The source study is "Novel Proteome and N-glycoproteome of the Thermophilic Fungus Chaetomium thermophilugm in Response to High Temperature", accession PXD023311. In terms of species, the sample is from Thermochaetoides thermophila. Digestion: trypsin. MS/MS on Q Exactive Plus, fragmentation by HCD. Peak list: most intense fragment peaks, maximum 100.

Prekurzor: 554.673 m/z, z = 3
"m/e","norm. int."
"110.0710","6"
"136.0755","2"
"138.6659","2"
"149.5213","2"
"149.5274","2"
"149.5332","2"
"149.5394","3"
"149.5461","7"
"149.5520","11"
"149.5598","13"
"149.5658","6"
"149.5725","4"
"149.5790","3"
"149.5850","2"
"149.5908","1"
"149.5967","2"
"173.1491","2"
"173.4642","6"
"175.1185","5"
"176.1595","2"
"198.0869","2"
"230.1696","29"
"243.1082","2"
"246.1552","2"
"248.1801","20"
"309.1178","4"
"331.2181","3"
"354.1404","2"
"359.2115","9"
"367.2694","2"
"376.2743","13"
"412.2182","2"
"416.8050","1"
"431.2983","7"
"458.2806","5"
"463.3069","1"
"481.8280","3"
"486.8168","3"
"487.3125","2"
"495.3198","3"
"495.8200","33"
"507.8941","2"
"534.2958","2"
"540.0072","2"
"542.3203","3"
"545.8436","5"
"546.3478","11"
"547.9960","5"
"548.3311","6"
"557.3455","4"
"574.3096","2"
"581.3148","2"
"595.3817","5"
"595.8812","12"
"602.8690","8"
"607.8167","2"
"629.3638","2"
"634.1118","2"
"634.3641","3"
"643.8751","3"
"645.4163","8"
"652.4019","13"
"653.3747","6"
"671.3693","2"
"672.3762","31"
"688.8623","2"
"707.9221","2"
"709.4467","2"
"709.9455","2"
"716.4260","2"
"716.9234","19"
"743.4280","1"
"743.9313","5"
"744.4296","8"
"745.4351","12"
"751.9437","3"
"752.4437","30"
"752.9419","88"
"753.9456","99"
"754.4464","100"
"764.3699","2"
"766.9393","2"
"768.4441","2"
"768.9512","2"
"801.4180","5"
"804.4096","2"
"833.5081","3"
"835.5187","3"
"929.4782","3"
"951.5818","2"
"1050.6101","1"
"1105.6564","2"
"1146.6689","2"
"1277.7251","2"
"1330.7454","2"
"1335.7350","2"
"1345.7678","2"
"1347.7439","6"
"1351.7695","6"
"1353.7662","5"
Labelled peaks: [(230.1696, "cleaved tag"), (331.2181, "a1"), (359.2115, "b1"), (367.2694, "y2^2"), (376.2743, "y1"), (431.2983, "y3^2"), (458.2806, "b2"), (486.8168, "y4-H2O^2"), (487.3125, "y4-NH3^2"), (495.8200, "y4^2"), (557.3455, "b3"), (602.8690, "y6^2"), (643.8751, "b7^2"), (652.4019, "y7^2"), (672.3762, "b4"), (801.4180, "b5"), (929.4782, "b6"), (1105.6564, "y5")]
Peptide: [TMT6plex]-EVVDEQK[TMT6plex]K[TMT6plex] 99%
PTMs: a TMT 6/10/11-plex tag on the N-terminus, a TMT 6/10/11-plex tag on K7 and a TMT 6/10/11-plex tag on K8; Monoisotopic mass: 1660.9968 Da; Cleavages seen: 7 of 7; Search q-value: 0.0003; Observed mass: 1660.997 Da; Order not fixed by the main ion series: none